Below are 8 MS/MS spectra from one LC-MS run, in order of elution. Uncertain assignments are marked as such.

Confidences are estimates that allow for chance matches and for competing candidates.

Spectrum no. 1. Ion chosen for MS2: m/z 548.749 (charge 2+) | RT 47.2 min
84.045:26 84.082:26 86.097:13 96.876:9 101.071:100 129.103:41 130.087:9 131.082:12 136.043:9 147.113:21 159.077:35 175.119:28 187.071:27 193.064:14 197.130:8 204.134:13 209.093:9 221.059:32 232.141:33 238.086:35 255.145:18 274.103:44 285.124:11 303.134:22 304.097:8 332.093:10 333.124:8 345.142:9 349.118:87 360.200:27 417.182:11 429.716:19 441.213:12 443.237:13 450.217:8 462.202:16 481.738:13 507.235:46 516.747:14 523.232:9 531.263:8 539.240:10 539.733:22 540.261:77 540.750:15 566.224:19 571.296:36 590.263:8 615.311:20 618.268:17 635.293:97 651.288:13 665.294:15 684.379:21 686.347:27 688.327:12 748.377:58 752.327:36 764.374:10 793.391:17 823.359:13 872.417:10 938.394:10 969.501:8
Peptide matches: {"M(+31.99)GQIQM(+15.99)QGR": "85%"}
Ions assigned:
84.045 26 imm Q-17
84.082 26 ?
86.097 13 imm L/I
96.876 9 ?
101.071 100 imm Q
129.103 41 ?
130.087 9 ?
131.082 12 ?
136.043 9 a1
147.113 21 ?
159.077 35 ?
175.119 28 y1
187.071 27 ?
193.064 14 a2
197.130 8 ?
204.134 13 ?
209.093 9 ?
221.059 32 b2
232.141 33 y2
238.086 35 ?
255.145 18 ?
274.103 44 ?
285.124 11 ?
303.134 22 ?
304.097 8 ?
332.093 10 b3-17
333.124 8 int. M(+15.99)QG
345.142 9 ?
349.118 87 b3
360.200 27 y3
417.182 11 ?
429.716 19 ?
441.213 12 ?
443.237 13 y4-64
450.217 8 ?
462.202 16 b4
481.738 13 ?
507.235 46 y4
516.747 14 p-64^2
523.232 9 ?
531.263 8 ?
539.240 10 ?
539.733 22 ?
540.261 77 ?
540.750 15 ?
566.224 19 ?
571.296 36 y5-64
590.263 8 b5
615.311 20 ?
618.268 17 y5-17
635.293 97 y5
651.288 13 ?
665.294 15 ?
684.379 21 y6-64
686.347 27 ?
688.327 12 ?
748.377 58 y6
752.327 36 ?
764.374 10 ?
793.391 17 ?
823.359 13 ?
872.417 10 ?
938.394 10 ?
969.501 8 ?

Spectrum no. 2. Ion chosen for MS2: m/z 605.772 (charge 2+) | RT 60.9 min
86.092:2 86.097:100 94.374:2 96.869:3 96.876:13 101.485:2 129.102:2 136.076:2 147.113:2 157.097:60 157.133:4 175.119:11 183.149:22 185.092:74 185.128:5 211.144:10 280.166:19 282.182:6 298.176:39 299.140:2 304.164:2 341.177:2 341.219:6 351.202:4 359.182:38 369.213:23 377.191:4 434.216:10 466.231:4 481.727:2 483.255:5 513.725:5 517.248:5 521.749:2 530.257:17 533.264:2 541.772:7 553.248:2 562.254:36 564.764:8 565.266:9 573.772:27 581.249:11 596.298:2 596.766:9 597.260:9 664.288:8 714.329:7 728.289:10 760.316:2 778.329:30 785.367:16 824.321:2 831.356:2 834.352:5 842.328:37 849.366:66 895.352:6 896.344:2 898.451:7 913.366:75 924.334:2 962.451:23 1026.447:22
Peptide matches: {"SPIANMM(+31.99)GW(+15.99)R": "75%", "SPIANM(+15.99)M(+31.99)GWR": "10%"}
The doubt is over which residue is modified.
Ions assigned for the leading candidate:
86.092 2 ?
86.097 100 imm L/I
94.374 2 ?
96.869 3 ?
96.876 13 ?
101.485 2 ?
129.102 2 ?
136.076 2 ?
147.113 2 ?
157.097 60 a2
157.133 4 int. IA-28
175.119 11 y1
183.149 22 int. PI-28
185.092 74 b2
185.128 5 int. IA
211.144 10 int. PI
280.166 19 b3-18
282.182 6 int. PIA
298.176 39 b3
299.140 2 ?
304.164 2 ?
341.177 2 ?
341.219 6 a4
351.202 4 b4-18
359.182 38 y2-18
369.213 23 b4
377.191 4 y2
434.216 10 y3
466.231 4 b5-17
481.727 2 ?
483.255 5 b5
513.725 5 y8^2
517.248 5 ?
521.749 2 ?
530.257 17 ?
533.264 2 ?
541.772 7 ?
553.248 2 ?
562.254 36 y9^2
564.764 8 ?
565.266 9 ?
573.772 27 ?
581.249 11 ?
596.298 2 ?
596.766 9 p-18^2
597.260 9 p-17^2
664.288 8 ?
714.329 7 ?
728.289 10 y5
760.316 2 ?
778.329 30 ?
785.367 16 ?
824.321 2 ?
831.356 2 ?
834.352 5 b8
842.328 37 y6
849.366 66 ?
895.352 6 ?
896.344 2 y7-17
898.451 7 ?
913.366 75 y7
924.334 2 ?
962.451 23 ?
1026.447 22 y8

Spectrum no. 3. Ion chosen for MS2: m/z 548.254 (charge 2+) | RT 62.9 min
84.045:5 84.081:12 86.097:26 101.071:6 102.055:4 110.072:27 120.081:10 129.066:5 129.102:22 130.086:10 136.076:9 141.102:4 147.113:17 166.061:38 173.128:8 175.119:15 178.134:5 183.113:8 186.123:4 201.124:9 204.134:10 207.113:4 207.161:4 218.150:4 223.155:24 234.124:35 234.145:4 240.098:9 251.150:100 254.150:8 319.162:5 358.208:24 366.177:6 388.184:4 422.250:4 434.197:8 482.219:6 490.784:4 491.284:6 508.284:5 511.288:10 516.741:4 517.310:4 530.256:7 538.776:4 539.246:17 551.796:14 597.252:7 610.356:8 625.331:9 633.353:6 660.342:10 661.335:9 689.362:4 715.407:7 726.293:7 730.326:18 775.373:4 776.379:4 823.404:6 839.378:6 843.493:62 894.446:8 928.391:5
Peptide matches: {"QQIEDYD(+57.02)K": "75%"}
Ions assigned:
84.045 5 imm E-18
84.081 12 imm K-17
86.097 26 imm L/I
101.071 6 a1
102.055 4 imm E
110.072 27 ?
120.081 10 ?
129.066 5 ?
129.102 22 y1-18
130.086 10 y1-17
136.076 9 imm Y
141.102 4 ?
147.113 17 y1
166.061 38 ?
173.128 8 ?
175.119 15 ?
178.134 5 ?
183.113 8 ?
186.123 4 ?
201.124 9 ?
204.134 10 ?
207.113 4 ?
207.161 4 ?
218.150 4 ?
223.155 24 ?
234.124 35 ?
234.145 4 ?
240.098 9 b2-17
251.150 100 ?
254.150 8 ?
319.162 5 y2
358.208 24 ?
366.177 6 ?
388.184 4 ?
422.250 4 ?
434.197 8 ?
482.219 6 y3
490.784 4 ?
491.284 6 ?
508.284 5 ?
511.288 10 ?
516.741 4 ?
517.310 4 ?
530.256 7 ?
538.776 4 ?
539.246 17 p-18^2
551.796 14 ?
597.252 7 y4
610.356 8 ?
625.331 9 ?
633.353 6 ?
660.342 10 ?
661.335 9 ?
689.362 4 ?
715.407 7 ?
726.293 7 y5
730.326 18 ?
775.373 4 ?
776.379 4 ?
823.404 6 ?
839.378 6 y6
843.493 62 ?
894.446 8 ?
928.391 5 ?

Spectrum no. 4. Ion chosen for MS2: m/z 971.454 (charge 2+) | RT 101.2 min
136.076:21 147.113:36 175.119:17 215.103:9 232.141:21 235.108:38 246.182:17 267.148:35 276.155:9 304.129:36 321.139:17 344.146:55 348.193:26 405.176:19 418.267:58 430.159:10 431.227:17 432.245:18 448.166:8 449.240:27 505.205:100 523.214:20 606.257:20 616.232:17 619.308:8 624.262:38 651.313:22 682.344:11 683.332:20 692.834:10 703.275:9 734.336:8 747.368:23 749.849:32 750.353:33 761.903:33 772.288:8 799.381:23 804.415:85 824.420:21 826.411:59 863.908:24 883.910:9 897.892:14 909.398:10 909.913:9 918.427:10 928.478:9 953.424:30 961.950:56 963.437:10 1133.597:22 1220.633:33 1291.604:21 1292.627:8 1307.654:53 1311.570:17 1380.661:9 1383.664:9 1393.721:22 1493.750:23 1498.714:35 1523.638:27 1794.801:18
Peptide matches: {"SSDGTWSSYPSRPDTAVK isolated at M+1": "99%"}
Ions assigned:
136.076 21 imm Y
147.113 36 y1
175.119 17 ?
215.103 9 ?
232.141 21 ?
235.108 38 ?
246.182 17 y2
267.148 35 ?
276.155 9 ?
304.129 36 ?
321.139 17 ?
344.146 55 ?
348.193 26 ?
405.176 19 ?
418.267 58 y4
430.159 10 b5-18
431.227 17 ?
432.245 18 ?
448.166 8 b5
449.240 27 ?
505.205 100 ?
523.214 20 ?
606.257 20 ?
616.232 17 b6-18
619.308 8 ?
624.262 38 ?
651.313 22 ?
682.344 11 ?
683.332 20 ?
692.834 10 ?
703.275 9 b7-18
734.336 8 ?
747.368 23 y13^2
749.849 32 ?
750.353 33 ?
761.903 33 ?
772.288 8 ?
799.381 23 ?
804.415 85 ?
824.420 21 ?
826.411 59 y15^2
863.908 24 ?
883.910 9 y16^2
897.892 14 b17^2
909.398 10 ?
909.913 9 ?
918.427 10 y17-18^2
928.478 9 ?
953.424 30 ?
961.950 56 p-18^2
963.437 10 ?
1133.597 22 y10
1220.633 33 y11
1291.604 21 ?
1292.627 8 ?
1307.654 53 y12
1311.570 17 b12
1380.661 9 ?
1383.664 9 ?
1393.721 22 ?
1493.750 23 y13
1498.714 35 ?
1523.638 27 b14
1794.801 18 b17

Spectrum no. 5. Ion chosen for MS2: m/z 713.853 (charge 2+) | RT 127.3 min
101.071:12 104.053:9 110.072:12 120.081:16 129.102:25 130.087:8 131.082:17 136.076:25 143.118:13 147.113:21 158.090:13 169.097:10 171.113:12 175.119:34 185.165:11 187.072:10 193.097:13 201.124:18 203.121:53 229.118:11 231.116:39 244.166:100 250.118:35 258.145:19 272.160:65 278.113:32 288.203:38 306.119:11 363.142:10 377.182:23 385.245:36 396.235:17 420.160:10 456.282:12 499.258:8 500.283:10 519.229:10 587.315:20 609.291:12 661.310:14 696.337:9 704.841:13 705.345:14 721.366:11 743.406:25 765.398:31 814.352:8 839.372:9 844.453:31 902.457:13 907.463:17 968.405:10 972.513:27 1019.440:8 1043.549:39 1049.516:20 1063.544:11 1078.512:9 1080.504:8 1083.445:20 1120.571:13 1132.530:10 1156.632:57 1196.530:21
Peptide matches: {"NYVFHPYQMVK isolated at M+1": "99%"}
Ions assigned:
101.071 12 imm Q
104.053 9 imm M
110.072 12 imm H
120.081 16 imm F
129.102 25 y1-18
130.087 8 y1-17
131.082 17 ?
136.076 25 imm Y
143.118 13 ?
147.113 21 y1
158.090 13 ?
169.097 10 ?
171.113 12 ?
175.119 34 ?
185.165 11 ?
187.072 10 ?
193.097 13 ?
201.124 18 ?
203.121 53 ?
229.118 11 ?
231.116 39 ?
244.166 100 ?
250.118 35 a2
258.145 19 ?
272.160 65 ?
278.113 32 b2
288.203 38 ?
306.119 11 ?
363.142 10 ?
377.182 23 b3
385.245 36 ?
396.235 17 ?
420.160 10 ?
456.282 12 ?
499.258 8 ?
500.283 10 ?
519.229 10 ?
587.315 20 ?
609.291 12 ?
661.310 14 b5
696.337 9 ?
704.841 13 p-17^2
705.345 14 p-17^2 M+1
721.366 11 ?
743.406 25 ?
765.398 31 y6
814.352 8 ?
839.372 9 ?
844.453 31 ?
902.457 13 y7
907.463 17 ?
968.405 10 ?
972.513 27 ?
1019.440 8 ?
1043.549 39 ?
1049.516 20 y8
1063.544 11 ?
1078.512 9 ?
1080.504 8 ?
1083.445 20 ?
1120.571 13 ?
1132.530 10 ?
1156.632 57 ?
1196.530 21 ?

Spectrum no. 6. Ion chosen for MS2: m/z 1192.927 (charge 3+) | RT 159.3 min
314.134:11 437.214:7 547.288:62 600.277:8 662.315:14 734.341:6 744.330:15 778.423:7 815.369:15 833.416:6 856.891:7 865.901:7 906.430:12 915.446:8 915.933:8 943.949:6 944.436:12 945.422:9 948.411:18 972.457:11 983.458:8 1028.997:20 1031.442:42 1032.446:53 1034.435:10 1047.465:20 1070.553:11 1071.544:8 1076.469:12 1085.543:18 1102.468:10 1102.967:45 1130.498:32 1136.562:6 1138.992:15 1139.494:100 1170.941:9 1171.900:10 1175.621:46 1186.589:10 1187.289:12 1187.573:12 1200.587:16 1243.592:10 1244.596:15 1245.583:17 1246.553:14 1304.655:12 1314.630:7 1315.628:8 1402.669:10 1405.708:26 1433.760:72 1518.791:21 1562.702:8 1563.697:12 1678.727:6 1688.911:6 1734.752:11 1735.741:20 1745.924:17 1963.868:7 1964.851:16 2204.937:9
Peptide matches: {"RAAEYM(+15.99)THAPNASINSVGGIITEPNSVNYVNLR isolated at M+2": "85%"}
Ions assigned:
314.134 11 ?
437.214 7 ?
547.288 62 ?
600.277 8 ?
662.315 14 ?
734.341 6 ?
744.330 15 ?
778.423 7 y6
815.369 15 ?
833.416 6 ?
856.891 7 b16-18^2
865.901 7 b16^2
906.430 12 b17-18^2
915.446 8 b17^2
915.933 8 ?
943.949 6 b18^2
944.436 12 ?
945.422 9 ?
948.411 18 ?
972.457 11 b19^2
983.458 8 ?
1028.997 20 b20^2
1031.442 42 ?
1032.446 53 ?
1034.435 10 ?
1047.465 20 b9
1070.553 11 ?
1071.544 8 ?
1076.469 12 ?
1085.543 18 b21^2
1102.468 10 ?
1102.967 45 ?
1130.498 32 ?
1136.562 6 ?
1138.992 15 ?
1139.494 100 ?
1170.941 9 ?
1171.900 10 ?
1175.621 46 y10
1186.589 10 p-17^3
1187.289 12 ?
1187.573 12 ?
1200.587 16 b23^2
1243.592 10 ?
1244.596 15 ?
1245.583 17 ?
1246.553 14 ?
1304.655 12 y11
1314.630 7 ?
1315.628 8 ?
1402.669 10 ?
1405.708 26 y12
1433.760 72 ?
1518.791 21 y13
1562.702 8 ?
1563.697 12 ?
1678.727 6 ?
1688.911 6 y15
1734.752 11 ?
1735.741 20 ?
1745.924 17 y16
1963.868 7 ?
1964.851 16 ?
2204.937 9 ?

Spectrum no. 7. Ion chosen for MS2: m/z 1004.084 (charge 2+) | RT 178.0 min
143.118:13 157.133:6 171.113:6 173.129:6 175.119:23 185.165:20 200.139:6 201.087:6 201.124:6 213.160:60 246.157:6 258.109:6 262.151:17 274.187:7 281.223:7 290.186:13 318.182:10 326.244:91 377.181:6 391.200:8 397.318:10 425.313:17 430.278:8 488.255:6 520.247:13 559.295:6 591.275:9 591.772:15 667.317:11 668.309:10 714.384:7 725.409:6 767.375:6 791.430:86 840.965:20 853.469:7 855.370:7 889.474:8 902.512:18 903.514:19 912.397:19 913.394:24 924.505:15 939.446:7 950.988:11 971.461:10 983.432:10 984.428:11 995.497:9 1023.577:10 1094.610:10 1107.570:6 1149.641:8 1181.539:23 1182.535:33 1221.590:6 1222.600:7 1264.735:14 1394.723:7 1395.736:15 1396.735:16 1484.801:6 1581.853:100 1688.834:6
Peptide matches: {"VIIVPGYGLAVAQAQHTLR isolated at M+1": "99%"}
Ions assigned:
143.118 13 int. GL-28
157.133 6 ?
171.113 6 int. GL
173.129 6 ?
175.119 23 y1
185.165 20 a2
200.139 6 ?
201.087 6 ?
201.124 6 ?
213.160 60 b2
246.157 6 ?
258.109 6 ?
262.151 17 ?
274.187 7 ?
281.223 7 ?
290.186 13 ?
318.182 10 ?
326.244 91 b3
377.181 6 ?
391.200 8 int. GYGL
397.318 10 a4
425.313 17 b4
430.278 8 ?
488.255 6 int. PGYGL
520.247 13 ?
559.295 6 ?
591.275 9 ?
591.772 15 ?
667.317 11 ?
668.309 10 ?
714.384 7 ?
725.409 6 y6
767.375 6 ?
791.430 86 y15^2
840.965 20 y16^2
853.469 7 y7
855.370 7 ?
889.474 8 ?
902.512 18 ?
903.514 19 ?
912.397 19 ?
913.394 24 ?
924.505 15 y8
939.446 7 ?
950.988 11 ?
971.461 10 ?
983.432 10 ?
984.428 11 ?
995.497 9 ?
1023.577 10 y9
1094.610 10 y10
1107.570 6 ?
1149.641 8 ?
1181.539 23 ?
1182.535 33 ?
1221.590 6 ?
1222.600 7 ?
1264.735 14 ?
1394.723 7 ?
1395.736 15 ?
1396.735 16 ?
1484.801 6 y14
1581.853 100 y15
1688.834 6 ?

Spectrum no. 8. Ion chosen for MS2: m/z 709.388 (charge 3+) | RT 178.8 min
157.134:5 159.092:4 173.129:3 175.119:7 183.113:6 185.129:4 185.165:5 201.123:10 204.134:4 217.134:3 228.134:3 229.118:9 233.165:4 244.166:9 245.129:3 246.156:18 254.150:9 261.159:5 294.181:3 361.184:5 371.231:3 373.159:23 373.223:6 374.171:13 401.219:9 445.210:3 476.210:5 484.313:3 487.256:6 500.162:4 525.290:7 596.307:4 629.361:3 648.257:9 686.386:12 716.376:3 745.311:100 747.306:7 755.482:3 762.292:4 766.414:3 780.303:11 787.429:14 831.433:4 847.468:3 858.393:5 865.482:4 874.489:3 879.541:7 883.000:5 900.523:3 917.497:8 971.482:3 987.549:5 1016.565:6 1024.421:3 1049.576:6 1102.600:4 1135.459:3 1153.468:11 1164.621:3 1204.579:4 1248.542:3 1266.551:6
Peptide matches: {"EVMPPVLVNSASLTGSGQLPK isolated at M+2": "99%"}
Ions assigned:
157.134 5 ?
159.092 4 ?
173.129 3 ?
175.119 7 ?
183.113 6 ?
185.129 4 ?
185.165 5 ?
201.123 10 a2
204.134 4 ?
217.134 3 ?
228.134 3 ?
229.118 9 b2
233.165 4 ?
244.166 9 y2
245.129 3 ?
246.156 18 ?
254.150 9 ?
261.159 5 ?
294.181 3 ?
361.184 5 ?
371.231 3 ?
373.159 23 ?
373.223 6 ?
374.171 13 ?
401.219 9 ?
445.210 3 ?
476.210 5 ?
484.313 3 ?
487.256 6 ?
500.162 4 ?
525.290 7 ?
596.307 4 ?
629.361 3 y6
648.257 9 ?
686.386 12 y7
716.376 3 ?
745.311 100 ?
747.306 7 ?
755.482 3 ?
762.292 4 ?
766.414 3 b7
780.303 11 ?
787.429 14 y8
831.433 4 ?
847.468 3 b8-18
858.393 5 ?
865.482 4 b8
874.489 3 y18-17^2
879.541 7 ?
883.000 5 y18^2
900.523 3 y9
917.497 8 ?
971.482 3 ?
987.549 5 y10
1016.565 6 ?
1024.421 3 ?
1049.576 6 ?
1102.600 4 ?
1135.459 3 ?
1153.468 11 ?
1164.621 3 ?
1204.579 4 ?
1248.542 3 ?
1266.551 6 ?

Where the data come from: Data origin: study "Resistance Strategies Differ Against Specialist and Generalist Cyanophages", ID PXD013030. Recorded for this sample: organism: Synechococcus; treatment: cyanophage infection. Protein digestion was performed with trypsin. Peptides were fragmented with HCD and the spectra were recorded on Q Exactive.